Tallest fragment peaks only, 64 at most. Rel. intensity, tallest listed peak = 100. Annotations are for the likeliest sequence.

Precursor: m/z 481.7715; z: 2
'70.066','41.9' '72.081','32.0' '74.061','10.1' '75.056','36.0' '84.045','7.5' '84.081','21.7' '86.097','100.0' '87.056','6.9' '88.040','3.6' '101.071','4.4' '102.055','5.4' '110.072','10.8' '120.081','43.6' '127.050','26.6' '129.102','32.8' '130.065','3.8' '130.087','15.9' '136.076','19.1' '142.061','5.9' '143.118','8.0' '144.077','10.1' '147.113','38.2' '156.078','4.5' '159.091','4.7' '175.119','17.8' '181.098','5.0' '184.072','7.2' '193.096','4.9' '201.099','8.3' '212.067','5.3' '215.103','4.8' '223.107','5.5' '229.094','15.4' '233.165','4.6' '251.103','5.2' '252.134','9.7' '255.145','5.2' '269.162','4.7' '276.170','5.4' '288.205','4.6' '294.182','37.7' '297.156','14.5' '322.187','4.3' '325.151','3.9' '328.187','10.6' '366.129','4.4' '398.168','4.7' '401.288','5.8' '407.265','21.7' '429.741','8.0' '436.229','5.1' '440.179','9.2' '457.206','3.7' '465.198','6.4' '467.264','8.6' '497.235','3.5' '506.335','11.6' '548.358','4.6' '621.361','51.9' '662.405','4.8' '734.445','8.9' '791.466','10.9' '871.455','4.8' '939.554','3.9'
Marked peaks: 72.08 immonium V | 84.08 immonium K-NH3 | 86.10 immonium L/I | 87.06 immonium N | 88.04 immonium D | 120.08 immonium F | 129.10 y1-H2O+ | 130.09 y1-NH3+ | 144.08 a1+ | 147.11 y1+ | 201.10 a2+ | 212.07 b2-NH3+ | 215.10 internal DV | 229.09 b2+ | 276.17 y2-H2O+ | 294.18 y2+ | 325.15 b3-NH3+ | 328.19 internal LDV | 407.27 y3+ | 440.18 b4-NH3+ | 457.21 b4+ | 506.34 y4+ | 621.36 y5+ | 734.45 y6+ | 791.47 y7+
Rank 1: [Carbamidomethyl]-NGLDVLFK (75%) / something unlisted (25%)

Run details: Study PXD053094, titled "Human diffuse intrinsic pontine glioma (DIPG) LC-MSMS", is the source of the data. The origin of the sample is Homo sapiens. Conditions of this sample: material: anti-Flag immunoprecipitate from whole-cell lysate; extract: Flag affinity pull-down, SDS-PAGE gel bands. The proteins were cleaved with trypsin. Instrument used: Q Exactive HF. Fragmentation used: HCD.